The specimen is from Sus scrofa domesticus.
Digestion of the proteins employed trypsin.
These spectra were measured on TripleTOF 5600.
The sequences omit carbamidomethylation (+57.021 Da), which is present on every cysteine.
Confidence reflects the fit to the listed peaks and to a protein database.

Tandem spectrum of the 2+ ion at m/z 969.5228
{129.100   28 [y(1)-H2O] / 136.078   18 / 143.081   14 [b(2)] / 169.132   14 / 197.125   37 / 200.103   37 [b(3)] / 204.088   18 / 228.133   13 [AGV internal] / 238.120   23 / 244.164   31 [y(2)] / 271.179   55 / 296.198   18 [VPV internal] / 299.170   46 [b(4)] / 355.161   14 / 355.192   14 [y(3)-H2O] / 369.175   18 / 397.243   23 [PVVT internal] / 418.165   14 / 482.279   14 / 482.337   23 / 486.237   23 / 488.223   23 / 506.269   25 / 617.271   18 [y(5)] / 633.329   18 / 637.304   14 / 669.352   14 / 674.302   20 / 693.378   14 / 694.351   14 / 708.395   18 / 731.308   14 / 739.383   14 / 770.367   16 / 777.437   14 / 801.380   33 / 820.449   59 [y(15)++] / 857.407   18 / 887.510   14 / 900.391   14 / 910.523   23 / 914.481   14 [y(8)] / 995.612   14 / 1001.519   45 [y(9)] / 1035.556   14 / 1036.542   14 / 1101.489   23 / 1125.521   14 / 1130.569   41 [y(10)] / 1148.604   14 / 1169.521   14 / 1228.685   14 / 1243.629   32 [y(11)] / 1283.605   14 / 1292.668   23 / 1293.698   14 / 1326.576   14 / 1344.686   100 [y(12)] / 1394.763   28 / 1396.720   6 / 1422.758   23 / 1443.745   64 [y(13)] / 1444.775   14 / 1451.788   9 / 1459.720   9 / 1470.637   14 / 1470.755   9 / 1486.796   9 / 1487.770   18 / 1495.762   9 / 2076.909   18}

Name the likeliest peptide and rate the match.
1. AAGVPVVTLESLALEDEPK (99%)

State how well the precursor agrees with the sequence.
m/z (calc) = 969.5251; error = -2.4 ppm.

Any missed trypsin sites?
None were missed.

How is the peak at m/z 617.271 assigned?
Identity of m/z 617.271: y(5) - the last 5 residues (EDEPK), charge 1+.

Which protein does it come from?
Fibrous sheath CABYR-binding protein (A0A8D1ARU7), residues 718 to 736; number of other genes with the same peptide: 2.